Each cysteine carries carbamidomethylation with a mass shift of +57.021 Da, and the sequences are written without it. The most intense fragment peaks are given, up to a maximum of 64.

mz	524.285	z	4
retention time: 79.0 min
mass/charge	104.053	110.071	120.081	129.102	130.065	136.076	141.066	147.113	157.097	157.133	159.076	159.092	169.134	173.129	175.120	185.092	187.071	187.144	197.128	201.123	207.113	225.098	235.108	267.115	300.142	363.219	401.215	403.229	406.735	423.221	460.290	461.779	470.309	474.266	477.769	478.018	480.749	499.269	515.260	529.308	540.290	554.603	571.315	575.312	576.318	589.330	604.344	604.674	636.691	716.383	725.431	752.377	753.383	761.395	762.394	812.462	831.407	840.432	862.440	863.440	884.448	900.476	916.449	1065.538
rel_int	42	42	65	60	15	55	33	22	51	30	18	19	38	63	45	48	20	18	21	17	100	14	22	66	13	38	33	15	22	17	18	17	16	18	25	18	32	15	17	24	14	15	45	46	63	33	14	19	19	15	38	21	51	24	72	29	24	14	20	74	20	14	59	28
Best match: ADPVSLRN[Deamidated]SELVSPVKPER (0.75)
Precursor neutral mass: 2093.111 Da
Ion assignments:
175.120 → y1
571.315 → y15^3
363.219 → y6^2
725.431 → y6
401.215 → y3
812.462 → y7
477.769 → y17^4
529.308 → y4
406.735 → y7^2
187.071 → b2
636.691 → y17^3
604.674 → y16^3 13C
159.076 → a2
478.018 → y17^4 13C
604.344 → y16^3

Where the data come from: Source species: Mus musculus. The sample: genotype: wild type; material: forebrain; extract: integral membrane fraction (carbonate-extracted); time: adult. Digestion of the proteins employed trypsin.